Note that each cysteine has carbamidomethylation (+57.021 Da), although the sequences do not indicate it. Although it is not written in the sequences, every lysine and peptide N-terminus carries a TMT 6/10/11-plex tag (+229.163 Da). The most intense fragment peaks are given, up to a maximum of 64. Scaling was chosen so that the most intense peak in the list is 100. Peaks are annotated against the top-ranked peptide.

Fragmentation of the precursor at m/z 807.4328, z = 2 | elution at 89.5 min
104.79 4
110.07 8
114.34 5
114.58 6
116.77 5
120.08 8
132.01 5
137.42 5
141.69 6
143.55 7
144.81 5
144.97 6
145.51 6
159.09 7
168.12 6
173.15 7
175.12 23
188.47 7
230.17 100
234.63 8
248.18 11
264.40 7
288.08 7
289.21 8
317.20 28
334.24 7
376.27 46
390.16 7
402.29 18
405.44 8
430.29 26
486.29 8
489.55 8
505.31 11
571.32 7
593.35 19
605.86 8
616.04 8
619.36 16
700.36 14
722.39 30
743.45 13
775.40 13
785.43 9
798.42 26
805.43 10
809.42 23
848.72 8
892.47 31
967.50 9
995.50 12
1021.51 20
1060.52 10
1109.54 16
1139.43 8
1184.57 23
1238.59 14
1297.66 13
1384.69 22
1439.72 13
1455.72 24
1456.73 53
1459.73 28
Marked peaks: 376.27 [y1]; 505.31 [y2]; 619.36 [y3]; 805.43 [y4]; 892.47 [y5]; 1021.51 [y6]; 1184.57 [y7]; 1297.66 [y8]; 317.20 [b1]; 430.29 [b2]; 593.35 [b3]; 722.39 [b4]; 809.42 [b5]; 995.50 [b6]; 1109.54 [b7]; 1238.59 [b8]; 289.21 [a1]; 402.29 [a2]; 967.50 [a6]; 798.42 [precursor-H2O++]; 159.09 [imm(W)]; 230.17 [intact tag]
Peptide call: SLYESWNEK
Chance of being right: 0.99
Could also be: -
Modified residues: only the fixed ones; Precursor error: +0.5 ppm; Matched intensity: 54%; Backbone bonds with an ion: 8 of 8; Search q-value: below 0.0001; From protein: Folate hydrolase 1 (FOLH1, A0ABI7Y0K5); Residues the ladder does not order: none

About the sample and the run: Sample species: Felis catus. Recorded for this sample: material: kidney cortex. Enzymatic digestion was performed using trypsin. Instrument | Orbitrap Fusion Lumos.